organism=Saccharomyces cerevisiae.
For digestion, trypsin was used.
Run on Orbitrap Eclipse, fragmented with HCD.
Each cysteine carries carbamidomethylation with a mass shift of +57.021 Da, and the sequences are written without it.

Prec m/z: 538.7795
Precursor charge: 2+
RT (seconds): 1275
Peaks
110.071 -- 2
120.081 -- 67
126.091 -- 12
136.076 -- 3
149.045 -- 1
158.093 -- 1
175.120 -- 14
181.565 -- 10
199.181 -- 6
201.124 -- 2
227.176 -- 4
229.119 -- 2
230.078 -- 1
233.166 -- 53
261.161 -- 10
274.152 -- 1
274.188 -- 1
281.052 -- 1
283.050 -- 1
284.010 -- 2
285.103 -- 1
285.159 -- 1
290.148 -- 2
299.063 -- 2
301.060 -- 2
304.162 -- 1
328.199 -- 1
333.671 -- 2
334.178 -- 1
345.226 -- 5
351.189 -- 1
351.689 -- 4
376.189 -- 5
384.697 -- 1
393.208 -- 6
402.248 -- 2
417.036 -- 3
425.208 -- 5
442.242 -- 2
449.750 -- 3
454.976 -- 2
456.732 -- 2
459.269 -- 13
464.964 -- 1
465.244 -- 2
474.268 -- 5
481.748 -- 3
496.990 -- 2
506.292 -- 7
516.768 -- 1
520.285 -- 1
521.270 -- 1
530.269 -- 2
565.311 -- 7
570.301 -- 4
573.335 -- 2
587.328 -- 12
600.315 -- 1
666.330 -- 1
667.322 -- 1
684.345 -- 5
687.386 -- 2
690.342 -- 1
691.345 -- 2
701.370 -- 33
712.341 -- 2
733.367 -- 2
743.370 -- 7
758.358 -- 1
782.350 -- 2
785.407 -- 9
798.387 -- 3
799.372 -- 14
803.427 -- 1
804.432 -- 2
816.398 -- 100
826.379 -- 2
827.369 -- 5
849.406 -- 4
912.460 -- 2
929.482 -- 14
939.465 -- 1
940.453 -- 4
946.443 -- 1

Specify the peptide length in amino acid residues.
Length: 8 residues.

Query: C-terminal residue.
Arginine, R.

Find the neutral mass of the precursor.
With 1.00728 as the proton mass, (m/z − 1.00728) × 2 = 1075.544 Da.

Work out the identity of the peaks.
y1 +R = 175.12 | y2 +K[+42.0106] = 345.23 | y3 +N = 459.27 | y4 +Q = 587.33 | y5 +N = 701.37 | y5(2+) = 351.19 | y6 +D = 816.40 | y7 +L = 929.48 | y7(2+) = 465.24 | b2 +FL = 261.16 | b3 +D = 376.19 | y1-NH3 = 158.09 | y2-NH3 = 328.20 | y3-NH3 = 442.24 | y4-NH3 = 570.30 | y5-NH3 = 684.35 | y6-H2O = 798.39 | y6-NH3 = 799.37 | y7-NH3 = 912.46 | y7-NH3(2+) = 456.73 | a2 = 233.17 | prec-NH3(2+) = 530.27 | int(LD-CO) = 201.12 | int(LD) = 229.12 | int(DN) = 230.08 | int(NK[+42.0106]) = 285.16 | imm F = 120.08 | imm K(ac)-NH3 = 126.09

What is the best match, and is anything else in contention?
1. FLDNQNK[+42.0106]R [confident]